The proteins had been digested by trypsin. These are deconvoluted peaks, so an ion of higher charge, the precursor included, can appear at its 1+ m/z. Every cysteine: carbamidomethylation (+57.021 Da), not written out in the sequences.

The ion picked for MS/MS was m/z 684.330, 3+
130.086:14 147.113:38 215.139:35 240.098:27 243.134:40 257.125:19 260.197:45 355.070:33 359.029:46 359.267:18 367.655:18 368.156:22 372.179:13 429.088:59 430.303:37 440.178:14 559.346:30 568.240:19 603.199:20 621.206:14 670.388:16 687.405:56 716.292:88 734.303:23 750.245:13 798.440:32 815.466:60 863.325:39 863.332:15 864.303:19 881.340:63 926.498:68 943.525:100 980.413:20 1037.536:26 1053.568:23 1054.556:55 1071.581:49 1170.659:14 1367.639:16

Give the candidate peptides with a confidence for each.
* IEEM[+15.9949]NTM[+15.9949]VQQQQEAVIK	99%

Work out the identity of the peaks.
y1 = 147.113 | y2 = 260.197 | y3 = 359.267 | y4 = 430.303 | y5 = 559.346 | y6 = 687.405 | y7 = 815.466 | y8 = 943.525 | y9 = 1071.581 | y10 = 1170.659 | b2 = 243.134 | b3 = 372.179 | b6 = 734.303 | b7 = 881.340 | b8 = 980.413 | y1-NH3 = 130.086 | y7-NH3 = 798.440 | y8-NH3 = 926.498 | y9-H2O = 1053.568 | y9-NH3 = 1054.556 | b6-H2O = 716.292 | b7-H2O = 863.325 | a2 = 215.139 | internal QQ = 257.125

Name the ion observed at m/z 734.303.
What appears at m/z 734.303 is b6, namely the first 6 residues (IEEMNT), charge 1+.

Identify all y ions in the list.
y1, y2, y3, y4, y5, y6, y7, y8, y9 and y10.

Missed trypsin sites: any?
Missed cleavages: none.